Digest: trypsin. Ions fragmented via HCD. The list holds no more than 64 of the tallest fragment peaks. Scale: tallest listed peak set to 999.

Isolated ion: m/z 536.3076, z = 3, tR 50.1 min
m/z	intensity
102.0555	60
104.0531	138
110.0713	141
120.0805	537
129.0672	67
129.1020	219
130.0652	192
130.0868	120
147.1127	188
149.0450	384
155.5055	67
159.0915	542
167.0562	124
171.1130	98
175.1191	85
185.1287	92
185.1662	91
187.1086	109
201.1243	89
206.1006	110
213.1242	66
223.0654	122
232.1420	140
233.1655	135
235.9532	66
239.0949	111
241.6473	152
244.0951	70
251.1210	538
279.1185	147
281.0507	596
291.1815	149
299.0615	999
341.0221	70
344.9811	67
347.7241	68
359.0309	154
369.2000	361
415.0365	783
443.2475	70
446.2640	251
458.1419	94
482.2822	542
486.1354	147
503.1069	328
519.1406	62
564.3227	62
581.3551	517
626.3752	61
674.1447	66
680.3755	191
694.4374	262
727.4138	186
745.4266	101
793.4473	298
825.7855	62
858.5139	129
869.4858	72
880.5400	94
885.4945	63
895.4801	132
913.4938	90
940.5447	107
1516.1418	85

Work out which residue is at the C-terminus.
The residue is arginine (R).

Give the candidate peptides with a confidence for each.
(+42.01)-NSLKELWLVIHGR
Match probability: 99%
Alternative assignments: nothing close

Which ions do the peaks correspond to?
102.06 immonium E
110.07 immonium H
129.07 a1
159.09 immonium W
175.12 y1
232.14 y2
241.65 y4++
244.10 b2
291.18 y5++
347.72 y6++
369.20 y3
482.28 y4
564.32 y5-NH3
581.36 y5
694.44 y6
727.41 b6
885.49 a7
895.48 b7-H2O
913.49 b7

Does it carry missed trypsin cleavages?
The peptide has 1, after K4.

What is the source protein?
Cytochrome b5 type B (CYB5B, O43169), residues 36 to 48.

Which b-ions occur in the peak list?
b2, b6 and b7.